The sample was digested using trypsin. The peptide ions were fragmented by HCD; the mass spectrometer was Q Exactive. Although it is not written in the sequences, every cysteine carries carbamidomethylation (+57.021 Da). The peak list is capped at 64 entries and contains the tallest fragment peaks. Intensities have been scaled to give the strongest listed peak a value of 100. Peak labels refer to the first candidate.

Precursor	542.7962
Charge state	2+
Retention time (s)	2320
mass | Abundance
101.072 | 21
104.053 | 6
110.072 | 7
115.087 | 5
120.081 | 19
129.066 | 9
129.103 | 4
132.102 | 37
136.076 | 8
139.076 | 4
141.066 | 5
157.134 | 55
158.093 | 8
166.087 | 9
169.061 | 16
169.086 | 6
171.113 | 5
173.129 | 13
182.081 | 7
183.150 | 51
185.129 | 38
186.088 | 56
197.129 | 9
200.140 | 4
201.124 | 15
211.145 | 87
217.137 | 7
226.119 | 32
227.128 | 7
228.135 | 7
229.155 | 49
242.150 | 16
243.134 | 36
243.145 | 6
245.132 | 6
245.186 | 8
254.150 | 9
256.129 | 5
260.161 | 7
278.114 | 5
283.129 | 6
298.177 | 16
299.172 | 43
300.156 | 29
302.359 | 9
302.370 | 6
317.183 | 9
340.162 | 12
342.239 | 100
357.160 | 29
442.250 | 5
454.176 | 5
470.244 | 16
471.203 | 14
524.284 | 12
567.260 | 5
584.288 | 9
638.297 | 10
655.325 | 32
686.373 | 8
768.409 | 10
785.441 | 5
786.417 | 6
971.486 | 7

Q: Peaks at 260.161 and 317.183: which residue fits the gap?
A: Gap: 57.022 | Match: glycine (G) | Residue mass: 57.021

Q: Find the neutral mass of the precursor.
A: Neutral mass: 1083.578 Da; formula: (m/z − 1.00728) × 2.

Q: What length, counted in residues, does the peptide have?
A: Residues: 10.

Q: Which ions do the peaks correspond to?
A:
| m/z | ion |
|---|---|
| 101.072 | immonium Q |
| 104.053 | immonium M |
| 132.102 | y1 |
| 157.134 | a2 |
| 185.129 | b2 |
| 242.150 | y2-H2O |
| 243.134 | y2-NH3 |
| 260.161 | y2 |
| 299.172 | b3 |
| 300.156 | y3-NH3 |
| 317.183 | y3 |
| 340.162 | int NPQ |
| 357.160 | int PQM |
| 470.244 | int PQMI |
| 471.203 | int NPQM |
| 524.284 | b5 |
| 638.297 | b6-NH3 |
| 655.325 | b6 |
| 768.409 | b7 |
| 786.417 | y7 |

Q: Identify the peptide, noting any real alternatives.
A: AINPQMIGQL
Conf.: 99%